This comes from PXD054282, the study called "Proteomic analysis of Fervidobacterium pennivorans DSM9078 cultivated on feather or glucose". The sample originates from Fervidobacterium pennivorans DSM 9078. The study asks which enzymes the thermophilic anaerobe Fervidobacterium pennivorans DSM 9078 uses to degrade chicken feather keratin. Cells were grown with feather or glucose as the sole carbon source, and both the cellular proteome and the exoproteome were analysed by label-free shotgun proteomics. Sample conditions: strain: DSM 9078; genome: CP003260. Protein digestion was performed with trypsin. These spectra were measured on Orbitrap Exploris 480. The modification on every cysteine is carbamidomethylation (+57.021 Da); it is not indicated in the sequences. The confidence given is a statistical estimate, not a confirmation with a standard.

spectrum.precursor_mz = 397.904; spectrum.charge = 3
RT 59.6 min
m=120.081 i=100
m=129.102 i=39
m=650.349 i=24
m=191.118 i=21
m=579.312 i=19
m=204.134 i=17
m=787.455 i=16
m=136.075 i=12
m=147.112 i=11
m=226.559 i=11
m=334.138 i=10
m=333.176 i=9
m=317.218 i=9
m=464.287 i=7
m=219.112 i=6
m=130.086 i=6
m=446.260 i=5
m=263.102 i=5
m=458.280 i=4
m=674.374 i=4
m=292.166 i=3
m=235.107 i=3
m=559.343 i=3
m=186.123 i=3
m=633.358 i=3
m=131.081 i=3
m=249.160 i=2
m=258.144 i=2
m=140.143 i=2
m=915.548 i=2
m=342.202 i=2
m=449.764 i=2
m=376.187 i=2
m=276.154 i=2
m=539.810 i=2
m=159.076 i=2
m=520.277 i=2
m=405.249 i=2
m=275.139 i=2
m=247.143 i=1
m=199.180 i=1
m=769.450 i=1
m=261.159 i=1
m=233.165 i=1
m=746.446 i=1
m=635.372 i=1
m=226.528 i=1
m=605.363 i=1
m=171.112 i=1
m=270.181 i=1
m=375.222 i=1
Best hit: IYKLDLLGEK - near certain
Formula: C56H94N12O16
Calculated mass: 1190.6911 Da
Explained intensity: 34%
Cleavages seen: 9 of 9
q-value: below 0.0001
Neutral mass: 1190.690 Da
Peak identities: y1 (147.112); y2 (276.154); y3 (333.176); y4 (446.260); y5 (559.343); y6 (674.374); y7 (787.455); y8 (915.548); y8^2+ (458.280); y9^2+ (539.810); b3 (405.249); b5 (633.358); b6 (746.446); y1-H2O (129.102); y1-NH3 (130.086); y2-H2O (258.144); y7-H2O (769.450); y8-NH3^2+ (449.764); a2 (249.160); a5 (605.363); LDL internal (342.202); YKLD internal (520.277); imm(Y) (136.075)